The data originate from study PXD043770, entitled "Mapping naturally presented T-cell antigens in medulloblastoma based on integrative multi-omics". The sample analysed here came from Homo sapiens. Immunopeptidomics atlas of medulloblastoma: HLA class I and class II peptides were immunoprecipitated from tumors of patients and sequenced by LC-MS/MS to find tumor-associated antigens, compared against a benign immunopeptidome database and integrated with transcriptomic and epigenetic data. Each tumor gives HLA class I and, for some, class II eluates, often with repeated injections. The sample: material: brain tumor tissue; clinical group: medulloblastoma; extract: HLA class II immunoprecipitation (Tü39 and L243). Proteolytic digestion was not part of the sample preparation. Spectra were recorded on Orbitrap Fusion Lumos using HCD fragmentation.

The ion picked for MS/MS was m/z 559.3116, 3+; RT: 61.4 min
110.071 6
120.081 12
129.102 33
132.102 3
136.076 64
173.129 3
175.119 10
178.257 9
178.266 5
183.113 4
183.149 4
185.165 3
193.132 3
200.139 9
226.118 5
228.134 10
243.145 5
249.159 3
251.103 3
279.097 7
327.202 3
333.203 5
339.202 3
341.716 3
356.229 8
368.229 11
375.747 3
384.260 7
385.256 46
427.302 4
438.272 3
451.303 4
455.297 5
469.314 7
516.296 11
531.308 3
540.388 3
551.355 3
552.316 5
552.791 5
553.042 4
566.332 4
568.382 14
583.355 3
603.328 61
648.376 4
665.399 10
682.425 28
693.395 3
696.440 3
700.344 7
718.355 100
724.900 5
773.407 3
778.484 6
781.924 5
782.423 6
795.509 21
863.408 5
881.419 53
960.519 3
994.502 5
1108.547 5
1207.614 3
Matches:
  INKLVNIYDSMPLR, probability 99%
Mods: none | Molecular formula: C75H126N20O21S | Mass error: +0.2 ppm | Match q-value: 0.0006 | Protein: Exostosin-like 2 (EXTL2, Q9UBQ6) | Residues: 297-310 | Protein's organism: Homo sapiens | Measured neutral mass: 1674.913 Da
Peak annotations: imm(Y) = 136.076; y(1) = 175.119; y(3) 2+ = 193.132; a(2) = 200.139; b(2) = 228.134; NK internal = 243.145; YD-CO internal = 251.103; YD internal = 279.097; LVN internal = 327.202; b(6)-NH3 2+ = 333.203; b(3)-NH3 = 339.202; b(6) 2+ = 341.716; b(3) = 356.229; y(3)-NH3 = 368.229; y(3) = 385.256; b(4)-H2O = 451.303; NKLV internal = 455.297; b(4) = 469.314; y(4) = 516.296; a(5) = 540.388; b(5)-NH3 = 551.355; b(5) = 568.382; y(5) = 603.328; b(6)-NH3 = 665.399; b(6) = 682.425; y(6)-H2O = 700.344; y(6) = 718.355; y(12) 2+ = 724.900; y(13)-NH3 2+ = 773.407; b(7)-NH3 = 778.484; y(13) 2+ = 781.924; y(13) 2+ 13C = 782.423; b(7) = 795.509; y(7)-H2O = 863.408; y(7) = 881.419; y(8) = 994.502; y(9) = 1108.547; y(10) = 1207.614